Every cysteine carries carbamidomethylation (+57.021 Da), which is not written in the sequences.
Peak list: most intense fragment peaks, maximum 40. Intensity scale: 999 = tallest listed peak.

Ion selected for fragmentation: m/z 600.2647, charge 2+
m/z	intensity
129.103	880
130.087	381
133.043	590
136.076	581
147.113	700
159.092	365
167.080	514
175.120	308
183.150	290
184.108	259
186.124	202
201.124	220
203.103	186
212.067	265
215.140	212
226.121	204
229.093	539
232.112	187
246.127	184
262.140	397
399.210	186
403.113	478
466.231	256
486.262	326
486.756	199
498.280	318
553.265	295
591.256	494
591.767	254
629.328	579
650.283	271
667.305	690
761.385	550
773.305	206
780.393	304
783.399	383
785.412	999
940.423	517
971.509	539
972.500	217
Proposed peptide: QMCINSGFDK
Reliability: very strong
Mods: only the fixed ones
Elemental formula: C49H78N14O17S2
Explained intensity: 43%
Bonds covered: 7 of 9
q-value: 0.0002
Neutral mass: 1198.515 Da
Identified fragments: 129.103 y(1)-H2O, 130.087 y(1)-NH3, 133.043 imm(C(cam)), 147.113 y(1), 232.112 a(2), 262.140 y(2), 403.113 b(3)-NH3, 466.231 y(4), 553.265 y(5), 591.256 precursor-H2O++, 650.283 y(6)-NH3, 667.305 y(6), 773.305 b(7)-H2O, 780.393 y(7), 940.423 y(8)

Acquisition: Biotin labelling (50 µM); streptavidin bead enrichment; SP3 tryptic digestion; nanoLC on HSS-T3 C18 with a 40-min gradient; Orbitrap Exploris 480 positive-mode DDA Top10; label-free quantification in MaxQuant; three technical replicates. Experimental condition: organism: Plasmodium falciparum; strain: NF54; extract: streptavidin pull-down of biotinylated proteins; method: nanoLC-MS/MS Orbitrap Exploris 480 DDA positive mode. The peptides come from proteins digested with trypsin. MS2 fragmentation method: HCD.